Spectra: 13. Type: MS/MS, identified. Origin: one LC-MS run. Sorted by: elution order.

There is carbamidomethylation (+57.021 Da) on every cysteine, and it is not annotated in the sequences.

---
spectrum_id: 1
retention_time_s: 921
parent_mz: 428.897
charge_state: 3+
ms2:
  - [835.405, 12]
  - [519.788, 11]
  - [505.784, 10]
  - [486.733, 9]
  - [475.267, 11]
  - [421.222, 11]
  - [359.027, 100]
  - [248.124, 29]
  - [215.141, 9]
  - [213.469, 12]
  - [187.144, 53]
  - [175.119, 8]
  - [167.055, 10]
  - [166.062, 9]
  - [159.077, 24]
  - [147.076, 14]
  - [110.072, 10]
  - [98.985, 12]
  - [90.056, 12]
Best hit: RRGGSGAGAAPVTGA
Reliability: 90%
Other contenders: none found
Intensity explained: 18%
Annotated peaks: y1 = 90.056, y2 = 147.076, y3 = 248.124, b10^2 = 421.222

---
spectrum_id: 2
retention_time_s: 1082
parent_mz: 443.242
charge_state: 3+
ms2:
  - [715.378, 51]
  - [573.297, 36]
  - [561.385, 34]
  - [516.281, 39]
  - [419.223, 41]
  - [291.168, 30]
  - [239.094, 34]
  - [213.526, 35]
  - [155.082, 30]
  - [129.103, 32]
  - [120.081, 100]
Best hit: KTHFVAAGPGAGSK
Reliability: 90%
Other contenders: none found
Intensity explained: 78%
Annotated peaks: imm. F = 120.081, y1-18 = 129.103, internal GP = 155.082, y3 = 291.168, y5 = 419.223, y6 = 516.281, y7 = 573.297, y9 = 715.378

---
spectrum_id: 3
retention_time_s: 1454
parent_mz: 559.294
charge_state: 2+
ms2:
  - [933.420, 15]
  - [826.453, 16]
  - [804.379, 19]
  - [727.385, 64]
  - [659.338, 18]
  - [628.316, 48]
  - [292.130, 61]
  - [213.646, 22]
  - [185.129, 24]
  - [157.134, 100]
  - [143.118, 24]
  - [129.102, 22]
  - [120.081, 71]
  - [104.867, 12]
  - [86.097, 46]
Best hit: SGFVVTTHGGR
Reliability: 90%
Other contenders: none found
Intensity explained: 46%
Annotated peaks: imm. F = 120.081, b3 = 292.130, y6 = 628.316, y7 = 727.385, y8 = 826.453

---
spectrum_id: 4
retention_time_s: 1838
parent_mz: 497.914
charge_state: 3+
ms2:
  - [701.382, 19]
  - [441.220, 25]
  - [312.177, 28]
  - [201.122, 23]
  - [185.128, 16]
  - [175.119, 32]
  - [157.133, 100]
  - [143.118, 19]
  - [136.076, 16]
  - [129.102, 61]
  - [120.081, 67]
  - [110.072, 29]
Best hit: ALM(+15.99)SDKEFIEHR
Reliability: 90%
Other contenders: none found
Intensity explained: 73%
Annotated peaks: imm. H = 110.072, imm. F = 120.081, a2 = 157.133, y1 = 175.119, b2 = 185.128, y2 = 312.177, y3 = 441.220, y5 = 701.382

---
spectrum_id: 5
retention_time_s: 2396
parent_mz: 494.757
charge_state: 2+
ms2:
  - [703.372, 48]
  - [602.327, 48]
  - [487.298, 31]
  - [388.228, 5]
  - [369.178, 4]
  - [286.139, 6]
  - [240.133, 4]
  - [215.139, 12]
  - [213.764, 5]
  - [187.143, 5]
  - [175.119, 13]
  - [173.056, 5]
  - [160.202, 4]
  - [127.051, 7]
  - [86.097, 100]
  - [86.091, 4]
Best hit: GDLTDVNVR
Reliability: 99%
Other contenders: none found
Intensity explained: 92%
Annotated peaks: imm. L/I = 86.097, b2 = 173.056, y1 = 175.119, internal LT-28 = 187.143, internal LT = 215.139, b3 = 286.139, b4-18 = 369.178, y3 = 388.228, y4 = 487.298, y5 = 602.327, y6 = 703.372

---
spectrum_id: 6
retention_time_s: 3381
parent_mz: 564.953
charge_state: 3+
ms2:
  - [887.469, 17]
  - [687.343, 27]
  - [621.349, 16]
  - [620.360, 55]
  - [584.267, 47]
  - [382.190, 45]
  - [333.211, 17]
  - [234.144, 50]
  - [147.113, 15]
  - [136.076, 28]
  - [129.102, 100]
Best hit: MIHMAPYTQSSIVSK
Reliability: 90%
Other contenders: none found
Intensity explained: 86%
Annotated peaks: y1-18 = 129.102, imm. Y = 136.076, y1 = 147.113, y2 = 234.144, y3 = 333.211, b3 = 382.190, b5 = 584.267, y6 = 620.360

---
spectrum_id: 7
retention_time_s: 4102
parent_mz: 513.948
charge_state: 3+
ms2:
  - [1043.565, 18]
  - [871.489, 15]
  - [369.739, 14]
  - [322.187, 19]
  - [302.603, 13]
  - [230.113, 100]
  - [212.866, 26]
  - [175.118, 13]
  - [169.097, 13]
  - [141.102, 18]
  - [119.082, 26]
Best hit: TQVPATAGHLLEFR
Reliability: 90%
Other contenders: none found
Intensity explained: 71%
Annotated peaks: internal PA-28 = 141.102, internal PA = 169.097, y1 = 175.118, b2 = 230.113, y2 = 322.187, y7 = 871.489, y9 = 1043.565

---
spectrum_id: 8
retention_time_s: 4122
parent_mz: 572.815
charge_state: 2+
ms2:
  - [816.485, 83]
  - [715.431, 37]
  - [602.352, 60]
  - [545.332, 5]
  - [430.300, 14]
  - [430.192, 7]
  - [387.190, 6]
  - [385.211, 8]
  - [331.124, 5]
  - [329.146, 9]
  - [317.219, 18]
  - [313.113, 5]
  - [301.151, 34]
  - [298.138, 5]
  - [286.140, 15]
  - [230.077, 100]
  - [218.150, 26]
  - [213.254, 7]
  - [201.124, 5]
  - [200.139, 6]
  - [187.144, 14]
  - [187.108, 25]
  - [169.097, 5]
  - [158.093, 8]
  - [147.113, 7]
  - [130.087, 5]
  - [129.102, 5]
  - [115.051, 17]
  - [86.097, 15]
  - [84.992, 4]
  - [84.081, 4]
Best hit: GGDVTIGDLVAK
Reliability: 99%
Other contenders: none found
Intensity explained: 86%
Protein match: 50S ribosomal protein L15 (rplO, A0ACD4B4E9)
Position in protein: 156-167
Annotated peaks: imm. K-17 = 84.081, imm. L/I = 86.097, b2 = 115.051, y1-18 = 129.102, y1-17 = 130.087, y1 = 147.113, y2-18 = 200.139, y2-17 = 201.124, y2 = 218.150, b3 = 230.077, internal IGD = 286.140, a4 = 301.151, y3 = 317.219, b4 = 329.146, internal GDLV = 385.211, internal TIGD = 387.190, b5 = 430.192, y4 = 430.300, y5 = 545.332, y6 = 602.352, y7 = 715.431, y8 = 816.485

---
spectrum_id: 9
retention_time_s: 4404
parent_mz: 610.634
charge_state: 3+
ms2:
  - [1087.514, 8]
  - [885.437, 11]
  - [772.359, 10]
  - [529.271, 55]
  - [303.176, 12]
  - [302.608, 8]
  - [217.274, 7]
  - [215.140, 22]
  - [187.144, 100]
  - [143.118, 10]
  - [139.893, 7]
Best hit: TLGIEYMHIQDPEQR
Reliability: 90%
Other contenders: none found
Intensity explained: 84%
Annotated peaks: a2 = 187.144, b2 = 215.140, y2 = 303.176, y4 = 529.271, y6 = 772.359, y7 = 885.437

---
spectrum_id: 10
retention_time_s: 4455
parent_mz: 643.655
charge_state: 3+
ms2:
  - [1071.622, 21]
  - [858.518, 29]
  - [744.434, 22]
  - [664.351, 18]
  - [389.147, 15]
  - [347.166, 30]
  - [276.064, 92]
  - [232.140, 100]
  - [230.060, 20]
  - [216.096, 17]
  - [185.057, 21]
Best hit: CDLNVPLRDGIITDDGR
Reliability: 90%
Other contenders: none found
Intensity explained: 66%
Annotated peaks: y2 = 232.140, b2 = 276.064, y3 = 347.166, b3 = 389.147, y12^2 = 664.351

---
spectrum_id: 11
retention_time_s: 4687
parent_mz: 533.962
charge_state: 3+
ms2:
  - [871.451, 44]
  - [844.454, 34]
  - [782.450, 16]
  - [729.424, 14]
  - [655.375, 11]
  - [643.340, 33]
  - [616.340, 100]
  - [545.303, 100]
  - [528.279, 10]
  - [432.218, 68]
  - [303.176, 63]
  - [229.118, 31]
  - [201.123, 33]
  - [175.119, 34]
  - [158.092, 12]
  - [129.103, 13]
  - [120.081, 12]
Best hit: TDKQGIIDIALEGAR
Reliability: 99%
Other contenders: none found
Intensity explained: 90%
Protein match: 2-isopropylmalate synthase (leuA, A0AAJ5VDW3)
Position in protein: 151-165
Annotated peaks: y1-17 = 158.092, y1 = 175.119, internal ID-28 = 201.123, internal ID = 229.118, y3 = 303.176, y4 = 432.218, y5 = 545.303, y6 = 616.340, b6 = 643.340, y7 = 729.424, y8 = 844.454, b8 = 871.451

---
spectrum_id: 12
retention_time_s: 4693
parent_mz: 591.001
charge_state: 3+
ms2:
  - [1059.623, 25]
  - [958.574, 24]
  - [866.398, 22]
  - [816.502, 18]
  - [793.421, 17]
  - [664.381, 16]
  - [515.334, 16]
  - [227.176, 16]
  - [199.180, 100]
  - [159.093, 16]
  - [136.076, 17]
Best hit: LLQGYHTAASTLNLIR
Reliability: 90%
Other contenders: none found
Intensity explained: 75%
Annotated peaks: imm. Y = 136.076, a2 = 199.180, b2 = 227.176, y4 = 515.334, y7 = 816.502, y9 = 958.574, y10 = 1059.623

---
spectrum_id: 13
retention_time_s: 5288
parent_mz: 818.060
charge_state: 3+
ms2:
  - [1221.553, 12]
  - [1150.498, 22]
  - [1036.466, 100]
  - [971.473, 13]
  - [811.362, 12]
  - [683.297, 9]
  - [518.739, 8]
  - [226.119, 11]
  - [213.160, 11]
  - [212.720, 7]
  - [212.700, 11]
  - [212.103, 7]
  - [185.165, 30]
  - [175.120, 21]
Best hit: IVEQGTVDEIFANPQQEYTDR
Reliability: 90%
Other contenders: none found
Intensity explained: 93%
Protein match: ABC transporter ATP-binding protein (NMQ05_11845, A0ACD4B2I8)
Position in protein: 522-542
Annotated peaks: y1 = 175.120, a2 = 185.165, internal NP = 212.103, b2 = 213.160, internal PQ = 226.119, y8^2 = 518.739, y5 = 683.297, y6 = 811.362, b9 = 971.473, y8 = 1036.466, y9 = 1150.498, y10 = 1221.553

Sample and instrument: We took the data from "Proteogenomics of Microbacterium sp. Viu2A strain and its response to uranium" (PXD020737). organism=Microbacterium sp. Experimental condition: strain: Viu2A. Enzymatic digestion was performed using trypsin. What were the spectra measured on? Q Exactive HF.